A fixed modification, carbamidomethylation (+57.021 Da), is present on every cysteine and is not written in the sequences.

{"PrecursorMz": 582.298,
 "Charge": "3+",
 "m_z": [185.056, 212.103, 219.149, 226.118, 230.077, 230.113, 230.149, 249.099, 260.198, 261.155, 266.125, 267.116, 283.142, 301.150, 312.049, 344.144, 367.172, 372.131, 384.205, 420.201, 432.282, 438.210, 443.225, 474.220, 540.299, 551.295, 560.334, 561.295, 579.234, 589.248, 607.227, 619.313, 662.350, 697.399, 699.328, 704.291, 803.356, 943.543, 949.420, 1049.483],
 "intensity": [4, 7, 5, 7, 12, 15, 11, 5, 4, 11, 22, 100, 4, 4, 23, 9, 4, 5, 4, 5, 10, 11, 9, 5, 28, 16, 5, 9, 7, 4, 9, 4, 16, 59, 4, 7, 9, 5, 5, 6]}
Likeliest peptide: NDTKEDVFVHQTAIK
Assignment confidence: firm, 99%
Formula: C76H121N21O26
Calculated monoisotopic mass: 1743.8792 Da
Backbone bonds with an ion: 8 of 14
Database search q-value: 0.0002
Precursor neutral mass: 1743.872 Da
Peak annotations:
m/z 260.198: y2
m/z 432.282: y4
m/z 560.334: y5
m/z 697.399: y6
m/z 943.543: y8
m/z 230.077: b2
m/z 230.113: b4²⁺
m/z 949.420: b8
m/z 699.328: b12-NH3²⁺
m/z 283.142: internal QTA-H2O
m/z 301.150: internal QTA
m/z 344.144: internal EDV
m/z 367.172: internal HQT
m/z 384.205: internal FVH
m/z 438.210: internal HQTA
m/z 474.220: internal DTKE

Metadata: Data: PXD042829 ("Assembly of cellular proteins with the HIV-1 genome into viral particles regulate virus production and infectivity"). This sample is of Homo sapiens origin. Experimental condition: strain: SupT1; material: virion RNA interactome capture eluate (oligo(dT) capture of purified viral particles). The digest was prepared with trypsin. Recorded on Q Exactive. Note that fragments of known charge are reported as if singly charged.